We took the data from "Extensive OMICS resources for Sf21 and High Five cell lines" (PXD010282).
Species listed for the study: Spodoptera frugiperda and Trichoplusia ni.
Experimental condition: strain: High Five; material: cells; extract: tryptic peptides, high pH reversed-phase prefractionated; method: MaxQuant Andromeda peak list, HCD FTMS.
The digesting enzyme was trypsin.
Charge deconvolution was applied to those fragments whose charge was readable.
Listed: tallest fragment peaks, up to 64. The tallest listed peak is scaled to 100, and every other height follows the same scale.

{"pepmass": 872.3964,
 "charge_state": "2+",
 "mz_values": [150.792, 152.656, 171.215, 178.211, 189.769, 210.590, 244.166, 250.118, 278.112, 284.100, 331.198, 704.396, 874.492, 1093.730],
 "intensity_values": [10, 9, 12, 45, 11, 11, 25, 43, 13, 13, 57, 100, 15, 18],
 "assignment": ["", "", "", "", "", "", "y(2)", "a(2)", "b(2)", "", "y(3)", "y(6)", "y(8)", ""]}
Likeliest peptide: NYSNM(ox)DEGLPYLSPK
Confidence: 90%
Modifications: oxidation on M5 | Intensity explained: 67% | Bonds covered: 5 of 14 | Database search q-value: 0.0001 | Protein match: Protein lin-54 homolog isoform X1 (LOC113507636, A0A7E5X0W9) | Taxon: Trichoplusia ni | Precursor neutral mass: 1742.778 Da | Residues the ladder does not order: N1-Y2, S3-E7, G8-L9, P10-L12, P14-K15